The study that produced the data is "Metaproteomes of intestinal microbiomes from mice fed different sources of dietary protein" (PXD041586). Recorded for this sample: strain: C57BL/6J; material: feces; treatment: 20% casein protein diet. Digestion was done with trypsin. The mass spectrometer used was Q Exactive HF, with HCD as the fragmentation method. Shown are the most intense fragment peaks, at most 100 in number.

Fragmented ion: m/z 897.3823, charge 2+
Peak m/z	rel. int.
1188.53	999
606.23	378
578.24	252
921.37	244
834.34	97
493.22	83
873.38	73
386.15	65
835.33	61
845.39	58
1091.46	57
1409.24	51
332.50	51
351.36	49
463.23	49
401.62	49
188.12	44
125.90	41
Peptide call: KN(-17.03)C(+57.02)GYPGISPEDC(+57.02)ASR (prob. 40%) or something unlisted (prob. 60%)
Measured neutral mass: 1792.750 Da
Explained peaks:
mz,ion
493.22,y4+
834.34,y7+
921.37,y8+
1188.53,y11+
386.15,b3+
606.23,b5+
873.38,b8+
578.24,a5+
845.39,a8+